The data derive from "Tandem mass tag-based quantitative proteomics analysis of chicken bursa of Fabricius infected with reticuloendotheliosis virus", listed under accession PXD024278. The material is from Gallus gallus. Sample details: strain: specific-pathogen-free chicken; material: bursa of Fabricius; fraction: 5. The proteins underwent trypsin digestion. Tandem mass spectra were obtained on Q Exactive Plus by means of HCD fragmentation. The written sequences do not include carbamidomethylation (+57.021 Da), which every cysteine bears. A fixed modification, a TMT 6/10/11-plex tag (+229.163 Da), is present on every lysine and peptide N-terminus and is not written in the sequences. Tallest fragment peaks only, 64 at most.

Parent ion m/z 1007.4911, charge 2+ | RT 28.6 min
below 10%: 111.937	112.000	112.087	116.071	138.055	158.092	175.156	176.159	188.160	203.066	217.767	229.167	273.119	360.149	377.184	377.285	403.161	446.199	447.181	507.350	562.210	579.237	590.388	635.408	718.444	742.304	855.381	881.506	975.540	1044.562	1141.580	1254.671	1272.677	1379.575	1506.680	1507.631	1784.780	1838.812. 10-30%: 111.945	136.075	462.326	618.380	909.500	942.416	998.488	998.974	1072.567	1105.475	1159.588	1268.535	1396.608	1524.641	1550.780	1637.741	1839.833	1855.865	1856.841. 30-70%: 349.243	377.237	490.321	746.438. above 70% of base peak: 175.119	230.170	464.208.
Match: FLQQYYSIYDSSDR - 0.99
PTMs: only the fixed ones | Elemental formula: C89[13C]4H133N20[15N]O29 | Theoretical neutral mass: 2012.9683 Da | Matched intensity: 86% | Cleavages seen: 11 of 13 | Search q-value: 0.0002 | Protein: Nuclear RNA export factor 1 (NXF1, A0A8V0X1Y3) | Position in protein: 510-523 | Organism: Gallus gallus | Neutral mass: 2012.968 Da | Stretches of unproven order: S11-D13
Assignments:
175.119 → y1
464.208 → y4
579.237 → y5
742.304 → y6
855.381 → y7
942.416 → y8
1105.475 → y9
1268.535 → y10
1396.608 → y11
1524.641 → y12
1637.741 → y13
377.237 → b1
490.321 → b2
618.380 → b3
746.438 → b4
909.500 → b5
1072.567 → b6
1159.588 → b7
1272.677 → b8
1550.780 → b10
158.092 → y1-17
273.119 → y2-17
360.149 → y3-17
446.199 → y4-18
447.181 → y4-17
562.210 → y5-17
1379.575 → y11-17
1507.631 → y12-17
1141.580 → b7-18
1254.671 → b8-18
349.243 → a1
462.326 → a2
590.388 → a3
718.444 → a4
881.506 → a5
1044.562 → a6
998.488 → precursor-18^2+
998.974 → precursor-17^2+
203.066 → internal DS
112.087 → imm(R-17)
136.075 → imm(Y)
230.170 → intact tag